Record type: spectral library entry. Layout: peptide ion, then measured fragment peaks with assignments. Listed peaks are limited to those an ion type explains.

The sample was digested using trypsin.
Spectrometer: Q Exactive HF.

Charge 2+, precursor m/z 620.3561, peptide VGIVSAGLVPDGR
(129.102,47) a2
(143.118,18) internal-GI-28
(157.097,16) b2
(158.092,9) y1-17
(159.076,7) internal-SA
(169.097,30) internal-VS-18
(169.133,26) internal-VP-28
(171.113,14) internal-GI
(175.119,24) y1
(187.107,11) internal-VS
(197.129,24) internal-VP
(213.087,8) internal-PD
(232.140,100) y2
(270.182,45) b3
(315.165,7) internal-VSAG
(329.182,16) internal-SAGL
(369.177,21) internal-VPDG
(427.192,25) y4-17
(444.219,36) y4
(543.289,20) y5
(656.370,11) y6
(713.393,55) y7
(784.432,36) y8
(871.464,97) y9
(970.526,29) y10
Chance of being right: 99%